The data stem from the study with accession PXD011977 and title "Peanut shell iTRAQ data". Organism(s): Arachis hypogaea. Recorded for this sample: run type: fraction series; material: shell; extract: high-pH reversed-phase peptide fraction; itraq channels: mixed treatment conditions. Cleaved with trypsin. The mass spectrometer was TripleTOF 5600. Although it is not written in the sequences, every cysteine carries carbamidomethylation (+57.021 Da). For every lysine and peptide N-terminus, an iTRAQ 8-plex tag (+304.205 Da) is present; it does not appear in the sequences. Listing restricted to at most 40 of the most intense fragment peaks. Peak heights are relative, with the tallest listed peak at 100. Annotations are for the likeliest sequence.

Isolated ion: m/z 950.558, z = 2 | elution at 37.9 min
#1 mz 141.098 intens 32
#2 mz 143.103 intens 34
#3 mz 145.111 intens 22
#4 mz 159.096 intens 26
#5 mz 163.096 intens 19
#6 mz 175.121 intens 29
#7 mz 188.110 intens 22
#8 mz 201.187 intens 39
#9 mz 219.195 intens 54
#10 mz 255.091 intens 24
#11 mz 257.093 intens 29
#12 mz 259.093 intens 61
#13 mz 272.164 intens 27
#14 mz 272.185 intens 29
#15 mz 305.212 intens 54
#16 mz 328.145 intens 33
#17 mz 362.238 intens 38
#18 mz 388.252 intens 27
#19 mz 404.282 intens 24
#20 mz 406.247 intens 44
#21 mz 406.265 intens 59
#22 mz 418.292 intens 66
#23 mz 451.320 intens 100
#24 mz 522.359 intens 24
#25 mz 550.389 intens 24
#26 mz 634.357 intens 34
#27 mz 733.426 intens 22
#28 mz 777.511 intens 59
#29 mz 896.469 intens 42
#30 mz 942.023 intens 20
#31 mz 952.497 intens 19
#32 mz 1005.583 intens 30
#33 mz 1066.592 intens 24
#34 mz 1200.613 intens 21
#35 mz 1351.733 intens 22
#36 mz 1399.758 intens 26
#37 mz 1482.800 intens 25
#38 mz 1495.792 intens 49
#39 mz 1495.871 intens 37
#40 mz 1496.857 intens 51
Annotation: 451.320 -> y1 | 550.389 -> y2 | 777.511 -> y4 | 406.265 -> b1 | 634.357 -> b3 | 733.426 -> b4 | 305.212 -> tag ion
Candidates:
  TPMVYLNNIVK | 99%
PTMs: only the fixed ones; Molecular formula: C73[13C]14H146N20[15N]2O22S; Backbone bonds with an ion: 6 of 10; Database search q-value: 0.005; Residues the ladder does not order: P2-M3, Y5-N7, N8-I9